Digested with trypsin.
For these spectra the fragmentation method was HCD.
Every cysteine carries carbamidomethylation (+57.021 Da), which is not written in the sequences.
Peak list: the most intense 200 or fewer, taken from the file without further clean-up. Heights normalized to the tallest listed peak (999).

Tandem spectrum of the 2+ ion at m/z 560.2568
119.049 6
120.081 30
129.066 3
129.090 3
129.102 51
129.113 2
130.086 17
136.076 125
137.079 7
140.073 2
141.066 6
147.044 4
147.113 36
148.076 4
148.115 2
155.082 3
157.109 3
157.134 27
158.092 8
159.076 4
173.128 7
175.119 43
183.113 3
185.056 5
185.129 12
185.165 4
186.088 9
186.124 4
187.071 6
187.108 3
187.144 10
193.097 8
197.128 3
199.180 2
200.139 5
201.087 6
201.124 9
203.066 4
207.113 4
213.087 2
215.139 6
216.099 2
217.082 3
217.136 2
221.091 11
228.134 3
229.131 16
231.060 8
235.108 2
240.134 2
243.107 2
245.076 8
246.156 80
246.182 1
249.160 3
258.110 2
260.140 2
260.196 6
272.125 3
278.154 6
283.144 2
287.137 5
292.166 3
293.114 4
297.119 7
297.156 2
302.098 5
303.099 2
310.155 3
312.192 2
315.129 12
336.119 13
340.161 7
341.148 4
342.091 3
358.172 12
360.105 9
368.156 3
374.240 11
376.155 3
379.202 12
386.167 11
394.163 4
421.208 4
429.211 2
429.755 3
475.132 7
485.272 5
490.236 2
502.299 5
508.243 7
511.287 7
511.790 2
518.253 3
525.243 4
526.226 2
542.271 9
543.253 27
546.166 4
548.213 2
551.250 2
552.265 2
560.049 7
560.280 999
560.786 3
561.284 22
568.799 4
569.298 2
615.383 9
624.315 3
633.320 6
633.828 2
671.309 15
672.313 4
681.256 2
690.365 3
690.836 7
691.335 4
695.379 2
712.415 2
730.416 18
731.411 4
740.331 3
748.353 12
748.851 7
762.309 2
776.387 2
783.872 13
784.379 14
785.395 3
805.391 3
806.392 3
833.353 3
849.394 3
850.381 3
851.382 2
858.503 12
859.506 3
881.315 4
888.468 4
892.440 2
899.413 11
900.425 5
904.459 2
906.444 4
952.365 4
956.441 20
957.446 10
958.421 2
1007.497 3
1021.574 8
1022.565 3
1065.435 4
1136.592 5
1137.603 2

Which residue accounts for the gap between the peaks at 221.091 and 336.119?
Measured gap 115.028 versus residue mass 115.027: a match to aspartate (D).

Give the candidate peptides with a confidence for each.
YGDIYETMK - 0.99

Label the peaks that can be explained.
147.113 y1+; 278.154 y2+; 379.202 y3+; 508.243 y4+; 671.309 y5+; 899.413 y7+; 956.441 y8+; 221.091 b2+; 336.119 b3+; 129.102 y1-H2O+; 130.086 y1-NH3+; 490.236 y4-H2O+; 193.097 a2+; 551.250 p-H2O++; 394.163 YET internal; 136.076 immonium Y; 137.079 immonium Y isotope; 148.115 y1+ isotope; 672.313 y5+ isotope; 957.446 y8+ isotope
Looks chimeric with: LADDEDYKDIQNLK/3 at m/z 560.61, with 185.129 b2+; 260.196 y2+; 374.240 y3+; 502.299 y4+; 615.383 y5+; 858.503 y7+; 1021.574 y8+; 1065.435 b9+; 1136.592 y9+